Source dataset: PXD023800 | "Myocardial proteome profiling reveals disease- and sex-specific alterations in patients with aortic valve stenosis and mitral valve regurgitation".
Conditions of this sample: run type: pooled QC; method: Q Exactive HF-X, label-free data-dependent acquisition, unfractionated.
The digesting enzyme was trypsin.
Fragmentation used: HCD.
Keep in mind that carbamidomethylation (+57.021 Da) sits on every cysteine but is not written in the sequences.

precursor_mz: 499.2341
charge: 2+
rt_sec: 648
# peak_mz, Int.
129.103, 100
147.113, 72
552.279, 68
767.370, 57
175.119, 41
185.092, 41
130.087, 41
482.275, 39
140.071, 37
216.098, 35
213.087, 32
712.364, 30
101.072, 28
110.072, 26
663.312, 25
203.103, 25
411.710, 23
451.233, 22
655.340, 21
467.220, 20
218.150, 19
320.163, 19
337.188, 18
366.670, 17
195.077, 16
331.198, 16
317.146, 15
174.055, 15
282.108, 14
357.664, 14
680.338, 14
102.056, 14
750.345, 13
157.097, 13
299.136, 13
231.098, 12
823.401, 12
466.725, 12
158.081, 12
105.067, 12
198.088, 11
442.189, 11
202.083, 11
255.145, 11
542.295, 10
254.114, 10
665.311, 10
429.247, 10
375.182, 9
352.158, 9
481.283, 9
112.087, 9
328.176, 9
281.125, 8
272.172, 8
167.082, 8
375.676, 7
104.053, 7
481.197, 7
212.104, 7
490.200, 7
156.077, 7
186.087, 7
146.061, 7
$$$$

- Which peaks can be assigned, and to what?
  147.113 [y1]; 337.188 [y2]; 451.233 [y3]; 552.279 [y4]; 680.338 [y5]; 767.370 [y6]; 231.098 [b2]; 129.103 [y1-H2O]; 130.087 [y1-NH3]; 320.163 [y2-NH3]; 663.312 [y5-NH3]; 750.345 [y6-NH3]; 375.182 [y6-H2O(2+)]; 375.676 [y6-NH3(2+)]; 213.087 [b2-H2O]; 102.056 [a1]; 203.103 [a2]; 299.136 [TSQ-H2O internal]; 317.146 [TSQ internal]; 101.072 [imm Q]

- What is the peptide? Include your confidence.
  ETSQTNW(+3.99)K
Assignment confidence: fairly confident

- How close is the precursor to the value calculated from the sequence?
  Calc. m/z 499.2329, error +2.4 ppm.